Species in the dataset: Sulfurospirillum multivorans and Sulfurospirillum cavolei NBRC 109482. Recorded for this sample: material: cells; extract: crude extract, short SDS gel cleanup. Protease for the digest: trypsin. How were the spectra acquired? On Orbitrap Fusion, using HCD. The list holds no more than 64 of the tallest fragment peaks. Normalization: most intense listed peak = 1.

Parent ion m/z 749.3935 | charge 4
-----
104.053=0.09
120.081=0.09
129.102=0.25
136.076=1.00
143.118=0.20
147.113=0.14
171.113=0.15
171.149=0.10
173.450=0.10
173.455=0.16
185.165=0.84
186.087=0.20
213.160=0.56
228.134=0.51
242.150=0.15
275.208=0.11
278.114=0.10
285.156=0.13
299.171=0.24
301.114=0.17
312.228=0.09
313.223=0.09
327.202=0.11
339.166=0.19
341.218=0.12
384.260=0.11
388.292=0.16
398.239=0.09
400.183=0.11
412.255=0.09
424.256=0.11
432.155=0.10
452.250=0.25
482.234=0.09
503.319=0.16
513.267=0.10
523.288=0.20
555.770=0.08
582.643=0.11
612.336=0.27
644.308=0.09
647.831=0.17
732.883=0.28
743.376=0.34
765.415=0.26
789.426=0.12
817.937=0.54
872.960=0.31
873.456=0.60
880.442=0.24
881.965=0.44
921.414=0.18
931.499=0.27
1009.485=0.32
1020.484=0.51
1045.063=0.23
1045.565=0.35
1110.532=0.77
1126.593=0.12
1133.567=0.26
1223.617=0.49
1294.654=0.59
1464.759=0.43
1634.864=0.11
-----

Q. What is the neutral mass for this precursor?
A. Result 2993.545 Da; calc: (m/z − 1.00728) × 4.

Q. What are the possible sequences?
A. LVVDGQMYGGLVQGIGLALTEDFDDLKK [0.99]

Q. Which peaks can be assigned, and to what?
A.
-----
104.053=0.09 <imm. M>
120.081=0.09 <imm. F>
129.102=0.25 <y1-18>
136.076=1.00 <imm. Y>
143.118=0.20 <GL-28 internal>
147.113=0.14 <y1>
171.113=0.15 <GL internal>
171.149=0.10 <none>
173.450=0.10 <none>
173.455=0.16 <none>
185.165=0.84 <a2>
186.087=0.20 <GQ internal>
213.160=0.56 <b2>
228.134=0.51 <VQ internal>
242.150=0.15 <GLA internal>
275.208=0.11 <y2>
278.114=0.10 <YGG internal>
285.156=0.13 <VQG internal>
299.171=0.24 <QGI internal>
301.114=0.17 <DGQ internal>
312.228=0.09 <b3>
313.223=0.09 <none>
327.202=0.11 <GGLV internal>
339.166=0.19 <none>
341.218=0.12 <LVQ internal>
384.260=0.11 <none>
388.292=0.16 <y3>
398.239=0.09 <GLVQ internal>
400.183=0.11 <VDGQ internal>
412.255=0.09 <none>
424.256=0.11 <none>
432.155=0.10 <DGQM internal>
452.250=0.25 <none>
482.234=0.09 <none>
503.319=0.16 <y4>
513.267=0.10 <none>
523.288=0.20 <none>
555.770=0.08 <y9^2+>
582.643=0.11 <none>
612.336=0.27 <b6>
644.308=0.09 <none>
647.831=0.17 <y11^2+>
732.883=0.28 <y13^2+>
743.376=0.34 <b7>
765.415=0.26 <y6>
789.426=0.12 <y14^2+>
817.937=0.54 <y15^2+>
872.960=0.31 <y16-18^2+>
873.456=0.60 <y16-17^2+>
880.442=0.24 <y7>
881.965=0.44 <y16^2+>
921.414=0.18 <none>
931.499=0.27 <y17^2+>
1009.485=0.32 <y8>
1020.484=0.51 <b10>
1045.063=0.23 <y20^2+>
1045.565=0.35 <y20^2+ isotope>
1110.532=0.77 <y9>
1126.593=0.12 <y21^2+>
1133.567=0.26 <b11>
1223.617=0.49 <y10>
1294.654=0.59 <y11>
1464.759=0.43 <y13>
1634.864=0.11 <y15>
-----